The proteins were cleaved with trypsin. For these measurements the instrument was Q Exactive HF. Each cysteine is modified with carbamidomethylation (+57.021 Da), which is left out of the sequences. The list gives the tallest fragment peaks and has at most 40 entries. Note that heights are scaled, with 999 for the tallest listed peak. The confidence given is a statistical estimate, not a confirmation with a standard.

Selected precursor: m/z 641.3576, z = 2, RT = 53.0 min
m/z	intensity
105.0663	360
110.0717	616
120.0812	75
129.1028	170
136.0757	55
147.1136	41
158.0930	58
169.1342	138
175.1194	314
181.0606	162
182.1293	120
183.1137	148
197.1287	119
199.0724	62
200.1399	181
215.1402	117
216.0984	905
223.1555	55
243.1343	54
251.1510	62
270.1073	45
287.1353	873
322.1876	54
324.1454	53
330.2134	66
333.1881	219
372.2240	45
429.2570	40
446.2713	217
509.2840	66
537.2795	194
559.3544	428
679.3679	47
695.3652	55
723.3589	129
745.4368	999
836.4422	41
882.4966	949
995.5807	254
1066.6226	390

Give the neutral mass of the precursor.
1280.701 Da. Working: subtract the proton mass 1.00728 from the m/z, then multiply by 2.

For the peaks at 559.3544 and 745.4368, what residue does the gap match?
Delta = 186.0824; match: tryptophan (W) (residue mass 186.0793).

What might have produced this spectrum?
{"SQALHWLIGTR": 0.99}

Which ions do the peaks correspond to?
| m/z | ion |
|---|---|
| 110.0717 | Imm-H |
| 158.0930 | y1-NH3+ |
| 175.1194 | y1+ |
| 199.0724 | b2-NH3+ |
| 216.0984 | b2+ |
| 223.1555 | int. LH-CO |
| 251.1510 | int. LH |
| 270.1073 | b3-NH3+ |
| 287.1353 | b3+ |
| 322.1876 | int. ALH |
| 324.1454 | int. HW |
| 333.1881 | y3+ |
| 446.2713 | y4+ |
| 509.2840 | a5+ |
| 537.2795 | b5+ |
| 559.3544 | y5+ |
| 695.3652 | a6+ |
| 723.3589 | b6+ |
| 745.4368 | y6+ |
| 836.4422 | b7+ |
| 882.4966 | y7+ |
| 995.5807 | y8+ |
| 1066.6226 | y9+ |